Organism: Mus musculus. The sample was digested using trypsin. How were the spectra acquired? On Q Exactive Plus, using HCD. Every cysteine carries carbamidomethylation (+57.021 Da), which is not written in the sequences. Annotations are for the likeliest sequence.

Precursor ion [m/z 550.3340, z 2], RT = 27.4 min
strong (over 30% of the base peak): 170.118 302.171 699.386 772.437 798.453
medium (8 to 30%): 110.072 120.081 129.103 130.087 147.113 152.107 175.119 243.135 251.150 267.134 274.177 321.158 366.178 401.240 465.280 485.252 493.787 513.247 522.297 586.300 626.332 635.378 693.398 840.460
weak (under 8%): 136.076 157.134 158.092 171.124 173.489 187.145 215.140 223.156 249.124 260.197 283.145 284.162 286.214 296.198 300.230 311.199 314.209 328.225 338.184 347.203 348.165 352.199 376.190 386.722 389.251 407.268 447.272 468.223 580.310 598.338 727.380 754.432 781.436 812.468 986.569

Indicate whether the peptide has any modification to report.
Yes, specifically hydroxyisobutyrylation on K2.

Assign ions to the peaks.
110.072 is imm H; 120.081 is imm F; 129.103 is y1-18; 130.087 is y1-17; 147.113 is y1; 260.197 is y2; 300.230 is a2; 311.199 is b2-17; 328.225 is b2; 347.203 is b5^2; 366.178 is int. HLD; 376.190 is int. LDF; 386.722 is y6^2; 407.268 is y3; 447.272 is b3-18; 465.280 is b3; 493.787 is y7^2; 513.247 is int. HLDF; 522.297 is y4; 580.310 is int. K[+86.0368]HLD; 635.378 is y5; 693.398 is b5; 754.432 is y6-18; 772.437 is y6; 812.468 is a6; 840.460 is b6; 986.569 is y7

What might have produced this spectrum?
LK[+86.0368]HLDFLK (0.90)

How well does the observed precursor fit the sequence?
With a calculated m/z of 550.3291, the error comes to +8.8 ppm.